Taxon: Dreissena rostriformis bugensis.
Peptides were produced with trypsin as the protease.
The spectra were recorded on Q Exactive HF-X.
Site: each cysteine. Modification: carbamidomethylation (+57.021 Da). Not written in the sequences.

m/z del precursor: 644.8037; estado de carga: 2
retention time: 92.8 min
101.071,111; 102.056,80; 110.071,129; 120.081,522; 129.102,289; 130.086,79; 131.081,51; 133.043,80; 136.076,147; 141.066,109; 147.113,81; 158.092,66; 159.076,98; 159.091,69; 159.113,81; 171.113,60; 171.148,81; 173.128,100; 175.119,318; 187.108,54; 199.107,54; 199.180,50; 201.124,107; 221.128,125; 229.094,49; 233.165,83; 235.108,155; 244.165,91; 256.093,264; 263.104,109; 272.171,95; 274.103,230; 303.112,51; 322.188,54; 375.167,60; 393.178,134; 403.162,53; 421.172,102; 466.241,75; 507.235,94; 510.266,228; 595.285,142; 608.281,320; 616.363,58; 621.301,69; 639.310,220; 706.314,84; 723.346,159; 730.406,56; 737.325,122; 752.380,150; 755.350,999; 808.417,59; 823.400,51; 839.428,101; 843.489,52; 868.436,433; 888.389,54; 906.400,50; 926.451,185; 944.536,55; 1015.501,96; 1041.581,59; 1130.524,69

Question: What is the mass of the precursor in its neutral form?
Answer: The neutral mass is 1287.593 Da, from (m/z − 1.00728) × 2.

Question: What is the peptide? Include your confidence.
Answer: GTDFIFTCATR
Reliability: 99%

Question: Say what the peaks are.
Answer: 120.081 -> imm F, 131.081 -> a2, 133.043 -> imm C(cam), 141.066 -> b2-H2O, 158.092 -> y1-NH3, 159.076 -> b2, 175.119 -> y1, 235.108 -> int DF-CO, 256.093 -> b3-H2O, 263.104 -> int DF, 274.103 -> b3, 393.178 -> a4, 403.162 -> b4-H2O, 421.172 -> b4, 507.235 -> y4, 608.281 -> y5, 755.350 -> y6, 868.436 -> y7, 1015.501 -> y8, 1130.524 -> y9

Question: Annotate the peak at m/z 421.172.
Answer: The peak at m/z 421.172 belongs to b4, i.e. the first 4 residues (GTDF), charge 1+.